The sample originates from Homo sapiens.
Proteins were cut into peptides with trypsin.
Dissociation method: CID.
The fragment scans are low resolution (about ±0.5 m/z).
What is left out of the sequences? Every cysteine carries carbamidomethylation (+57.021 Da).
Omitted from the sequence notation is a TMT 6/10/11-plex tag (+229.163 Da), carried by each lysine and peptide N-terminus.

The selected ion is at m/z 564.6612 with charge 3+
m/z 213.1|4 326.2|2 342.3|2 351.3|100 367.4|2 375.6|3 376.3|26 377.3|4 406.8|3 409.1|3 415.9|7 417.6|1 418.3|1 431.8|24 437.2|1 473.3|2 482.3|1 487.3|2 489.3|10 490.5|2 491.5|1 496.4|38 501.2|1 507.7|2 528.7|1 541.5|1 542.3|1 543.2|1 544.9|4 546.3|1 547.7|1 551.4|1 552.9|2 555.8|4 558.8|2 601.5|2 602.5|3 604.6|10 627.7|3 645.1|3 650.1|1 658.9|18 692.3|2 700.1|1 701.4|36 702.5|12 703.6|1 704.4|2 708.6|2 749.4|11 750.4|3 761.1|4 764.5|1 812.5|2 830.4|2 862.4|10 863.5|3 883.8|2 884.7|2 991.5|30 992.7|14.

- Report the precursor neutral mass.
  It comes to 1690.962 Da, via (m/z − 1.00728) × 3.

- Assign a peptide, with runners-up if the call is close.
  LDFSGIEPDIK [almost certain]

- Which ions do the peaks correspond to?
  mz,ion
376.3,y1
489.3,y2
701.4,y4
351.3,y4++
415.9,y5++
692.3,b4
749.4,b5
862.4,b6
431.8,b6++
991.5,b7
496.4,b7++
602.5,b9++
658.9,b10++
406.8,y5-H2O++
558.8,precursor-H2O+++
377.3,y1 isotope
490.5,y2 isotope
702.5,y4 isotope
750.4,b5 isotope
863.5,b6 isotope
992.7,b7 isotope

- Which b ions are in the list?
  b4, b5, b6, b7, b9 and b10.

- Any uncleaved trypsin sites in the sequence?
  None present.